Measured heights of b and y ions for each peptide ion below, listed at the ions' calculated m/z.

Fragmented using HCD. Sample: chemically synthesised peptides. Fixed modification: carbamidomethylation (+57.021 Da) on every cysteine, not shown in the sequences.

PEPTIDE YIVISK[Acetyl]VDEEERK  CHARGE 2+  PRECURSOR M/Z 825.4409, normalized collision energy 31
277.155	90	b2
303.214	7	y2
376.223	50	b3
432.257	7	y3
489.307	4	b4
537.775	4	y8^2
561.299	7	y4
581.291	18	y9^2
637.833	22	y10^2
687.367	35	y11^2
690.342	19	y5
743.909	5	y12^2
746.445	2	b6
805.369	27	y6
904.437	36	y7
1074.543	23	y8
1161.575	100	y9
1274.659	57	y10
1373.727	40	y11

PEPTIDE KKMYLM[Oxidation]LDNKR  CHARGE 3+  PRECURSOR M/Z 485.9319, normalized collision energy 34
129.102	100	b2^2
175.119	35	y1
209.132	14	y3^2
257.197	7	b2
266.646	5	y4^2
303.214	8	y2
323.188	10	y5^2
332.696	2	b5^2
388.238	3	b3
396.705	12	y6^2
406.214	1	b6^2
417.257	32	y3
453.247	18	y7^2
520.269	1	b8^2
532.284	41	y4
534.779	13	y8^2
551.301	3	b4
600.299	20	y9^2
645.368	36	y5
664.347	26	y10^2
792.403	11	y6
811.420	2	b6
905.487	6	y7
1068.551	4	y8

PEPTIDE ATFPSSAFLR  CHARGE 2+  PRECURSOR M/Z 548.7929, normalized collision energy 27
173.092	6	b2
175.119	2	y1
389.216	67	y7^2
435.271	2	y3
462.751	46	y8^2
506.309	3	y4
593.341	6	y5
680.373	16	y6
777.425	100	y7
924.494	13	y8

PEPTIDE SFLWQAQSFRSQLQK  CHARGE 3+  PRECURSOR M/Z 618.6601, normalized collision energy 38
147.113	36	y1
235.108	100	b2
275.171	14	y2
348.192	11	b3
388.255	7	y3
497.277	5	y8^2
534.271	4	b4
561.307	7	y9^2
596.825	17	y10^2
603.346	2	y5
660.855	26	y11^2
753.894	21	y12^2
759.447	6	y6
810.436	5	y13^2
906.516	10	y7
993.548	33	y8
1121.606	27	y9
1192.643	56	y10
1320.702	16	y11

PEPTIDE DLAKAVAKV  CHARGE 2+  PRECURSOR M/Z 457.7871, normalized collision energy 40
118.086	29	y1
229.118	100	b2
246.181	58	y2
300.155	27	b3
308.213	7	y6^2
317.218	40	y3
343.732	7	y7^2
399.248	4	b8^2
400.274	4	y8^2
416.287	14	y4
428.250	17	b4
487.324	27	y5
499.287	53	b5
598.356	22	b6
615.419	17	y6
669.393	9	b7
686.456	20	y7
797.488	2	b8

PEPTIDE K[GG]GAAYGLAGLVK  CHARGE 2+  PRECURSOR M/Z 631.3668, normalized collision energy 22
147.113	28	y1
246.181	33	y2
300.167	48	b2
359.265	6	y3
371.204	98	b3
416.287	31	y4
442.241	86	b4
452.238	7	b9^2
487.324	29	y5
508.780	20	b10^2
558.314	11	b11^2
600.408	14	y6
605.304	72	b5
657.429	100	y7
662.326	12	b6
775.410	26	b7
820.493	97	y8
846.447	22	b8
891.530	95	y9
903.468	12	b9
962.567	73	y10
1016.552	39	b10
1019.588	46	y11
1115.621	37	b11

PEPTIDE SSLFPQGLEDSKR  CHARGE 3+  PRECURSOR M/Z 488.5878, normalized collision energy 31
175.071	8	b2
175.119	8	y1
195.627	2	y3^2
288.155	7	b3
390.246	9	y3
402.714	2	y7^2
435.224	1	b4
466.743	6	y8^2
505.273	6	y4
515.270	100	y9^2
588.804	22	y10^2
634.315	10	y5
747.400	4	y6
804.421	33	y7
932.480	9	y8
1029.532	8	y9

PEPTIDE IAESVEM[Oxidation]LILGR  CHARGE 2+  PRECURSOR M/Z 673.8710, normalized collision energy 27
175.119	6	y1
185.128	75	b2
232.140	79	y2
314.171	30	b3
345.224	76	y3
401.203	13	b4
424.239	5	y7^2
458.309	34	y4
473.773	4	y8^2
500.271	9	b5
517.289	7	y9^2
571.393	24	y5
581.810	19	y10^2
617.329	11	y11^2
629.314	4	b6
718.428	31	y6
776.349	9	b7
847.471	100	y7
889.434	15	b8
946.539	32	y8
1002.518	13	b9
1033.571	70	y9
1115.602	5	b10
1162.614	48	y10
1233.651	22	y11

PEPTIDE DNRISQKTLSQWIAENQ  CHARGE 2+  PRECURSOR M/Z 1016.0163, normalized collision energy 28
147.076	32	y1
261.119	41	y2
386.178	23	b3
390.162	14	y3
461.199	23	y4
499.262	45	b4
574.283	27	y5
586.294	32	b5
714.353	64	b6
729.378	45	b12^2
760.362	23	y6
785.920	82	b13^2
821.439	59	b14^2
842.448	64	b7
885.960	86	b15^2
888.421	9	y7
942.982	100	b16^2
943.496	82	b8
958.503	82	y16^2
1056.580	64	b9
1143.612	23	b10
1271.670	36	b11
1457.750	23	b12
1570.834	18	b13